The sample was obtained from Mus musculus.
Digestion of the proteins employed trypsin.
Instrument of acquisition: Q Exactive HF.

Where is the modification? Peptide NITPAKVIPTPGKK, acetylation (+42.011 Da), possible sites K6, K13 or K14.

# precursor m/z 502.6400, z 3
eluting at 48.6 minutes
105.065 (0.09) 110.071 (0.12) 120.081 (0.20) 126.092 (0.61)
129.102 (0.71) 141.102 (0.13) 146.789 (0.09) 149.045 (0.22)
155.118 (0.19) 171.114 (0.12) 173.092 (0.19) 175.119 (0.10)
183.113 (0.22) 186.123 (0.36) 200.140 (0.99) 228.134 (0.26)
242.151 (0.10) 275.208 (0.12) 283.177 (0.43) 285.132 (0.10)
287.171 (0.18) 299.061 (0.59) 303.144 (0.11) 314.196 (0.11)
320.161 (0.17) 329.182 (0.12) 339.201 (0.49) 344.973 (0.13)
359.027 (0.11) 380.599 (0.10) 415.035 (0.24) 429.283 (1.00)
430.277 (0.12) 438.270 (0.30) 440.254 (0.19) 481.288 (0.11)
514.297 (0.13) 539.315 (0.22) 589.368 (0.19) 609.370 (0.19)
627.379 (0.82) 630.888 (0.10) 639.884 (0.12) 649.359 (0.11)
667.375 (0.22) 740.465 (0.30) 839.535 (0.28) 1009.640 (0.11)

Putting the modification on K6 matches y4 at 429.283, y6 at 627.379 and y7 at 740.465; putting it on K13 does not. The ion evidence from y4 at 429.283, y6 at 627.379 and y7 at 740.465 matches a modified K6 and not a modification on K14. The modification is located at K6, i.e. NITPAK(ac)VIPTPGKK.

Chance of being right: 0.99
Annotated peaks:
y2	275.208
y4	429.283
y6	627.379
y6²⁺	314.196
y7	740.465
y8	839.535
y9	1009.640
y11²⁺	589.368
y12²⁺	639.884
b2	228.134
b3	329.182
b6	667.375
b10²⁺	539.315
y1-H2O	129.102
y6-H2O	609.370
y12-H2O²⁺	630.888
b6-H2O	649.359
a2	200.140
internal-GK	186.123
internal-AK(ac)	242.151
internal-PGK	283.177
internal-PAK(ac)	339.201
internal-PAK(ac)V	438.270
imm K(ac)-NH3	126.092